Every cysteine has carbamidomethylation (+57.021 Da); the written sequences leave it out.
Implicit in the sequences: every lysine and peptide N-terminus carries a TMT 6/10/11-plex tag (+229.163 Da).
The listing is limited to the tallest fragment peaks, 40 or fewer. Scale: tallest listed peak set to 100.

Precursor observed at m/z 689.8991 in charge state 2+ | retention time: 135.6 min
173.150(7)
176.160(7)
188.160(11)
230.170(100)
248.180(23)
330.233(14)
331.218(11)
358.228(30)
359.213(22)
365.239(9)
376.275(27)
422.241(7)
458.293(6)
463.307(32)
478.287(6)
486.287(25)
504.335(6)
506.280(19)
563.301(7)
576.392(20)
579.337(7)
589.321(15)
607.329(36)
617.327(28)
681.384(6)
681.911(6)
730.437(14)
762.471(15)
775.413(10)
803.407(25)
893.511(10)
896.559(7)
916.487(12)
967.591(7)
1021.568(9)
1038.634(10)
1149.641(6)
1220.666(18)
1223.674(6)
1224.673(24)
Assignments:
cleaved tag	230.170
a1	330.233
b1	358.228
y1	376.275
a2	458.293
y2	463.307
b2	486.287
y3	576.392
b3	617.327
precursor-NH3++	681.384
y4	762.471
a4	775.413
b4	803.407
y5	893.511
b5	916.487
y6	1021.568
Possible sequences: {"QQMWISK": "confident"}
PTMs: only the fixed ones
Formula: C57[13C]8H105N13[15N]2O15S
Intensity explained: 56%
Bond coverage: 6 of 6
Precursor neutral mass: 1377.784 Da
Specificity: one end was not made by the enzyme

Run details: Biological source: Homo sapiens. The sample: material: lung tissue; clinical group: never-smoker lung adenocarcinoma without EGFR or ALK alteration; extract: tryptic peptides, high-pH reversed-phase fraction, global proteome; fraction: 20. Proteins were cut into peptides with trypsin. Spectra were acquired by HCD fragmentation; the instrument was Q Exactive.